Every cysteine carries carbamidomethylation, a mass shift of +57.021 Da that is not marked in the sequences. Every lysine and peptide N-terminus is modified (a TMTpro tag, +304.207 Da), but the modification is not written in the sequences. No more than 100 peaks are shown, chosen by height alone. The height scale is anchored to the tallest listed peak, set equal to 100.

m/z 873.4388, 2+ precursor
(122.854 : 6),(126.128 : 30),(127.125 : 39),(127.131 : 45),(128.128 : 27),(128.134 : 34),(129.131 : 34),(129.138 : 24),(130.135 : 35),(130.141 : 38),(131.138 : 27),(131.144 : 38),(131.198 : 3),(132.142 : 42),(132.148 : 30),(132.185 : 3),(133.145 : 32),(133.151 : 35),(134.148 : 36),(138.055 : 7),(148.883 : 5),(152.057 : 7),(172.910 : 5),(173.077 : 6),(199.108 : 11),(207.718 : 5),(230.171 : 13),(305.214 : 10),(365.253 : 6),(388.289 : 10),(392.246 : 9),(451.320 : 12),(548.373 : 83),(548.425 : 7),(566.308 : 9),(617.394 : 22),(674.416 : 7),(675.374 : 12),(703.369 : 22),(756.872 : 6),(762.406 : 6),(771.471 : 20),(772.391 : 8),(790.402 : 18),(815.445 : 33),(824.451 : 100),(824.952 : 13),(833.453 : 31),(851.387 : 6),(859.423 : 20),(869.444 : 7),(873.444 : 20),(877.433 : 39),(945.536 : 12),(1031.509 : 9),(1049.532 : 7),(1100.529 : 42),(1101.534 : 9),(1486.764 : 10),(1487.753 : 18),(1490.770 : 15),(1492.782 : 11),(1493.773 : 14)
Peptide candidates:
1) SSSHSSPGS[Phospho]PK (very high)
Modified residues: phosphorylation on S9
Elemental formula: C58[13C]14H119N16[15N]4O27P
Explained intensity: 81%
Bond coverage: 9 of 10
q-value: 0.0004
Protein match: Zinc finger CCHC domain-containing protein 8 (ZCCHC8, Q6NZY4)
Taxon: Homo sapiens
Measured neutral mass: 1744.863 Da
Stretches of unproven order: none
Assigned peaks:
126.13: tag reporter
127.13: tag reporter
127.13: tag reporter
128.13: tag reporter
128.13: tag reporter
129.13: tag reporter
129.14: tag reporter
130.14: tag reporter
130.14: tag reporter
131.14: tag reporter
131.14: tag reporter
132.14: tag reporter
132.15: tag reporter
133.15: tag reporter
133.15: tag reporter
134.15: tag reporter
305.21: cleaved tag
392.25: b1+
451.32: y1+
548.37: y2+
566.31: b3+
617.39: y3-H3PO4+
674.42: y4-H3PO4+
675.37: a4+
703.37: b4+
762.41: a5+
771.47: y5-H3PO4+
772.39: y4+
790.40: b5+
824.45: prec-H3PO4++
824.95: prec-H3PO4++ iso1
859.42: b6-H2O+
869.44: y5+
873.44: prec++
877.43: b6+
945.54: y7-H3PO4+
1031.51: b8+
1100.53: b9-H3PO4+
1101.53: b9-H3PO4+ iso1

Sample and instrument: Taxon: Homo sapiens. Conditions of this sample: strain: HEC-50B; material: cells; time: 12 days culture; extract: phosphopeptides (Fe-NTA enrichment); mixed conditions: wild type and MAPK14 knockout, 2D monolayer and 3D spheroid; fraction: 2. The digestion used trypsin. Measured on Orbitrap Exploris 480 (HCD).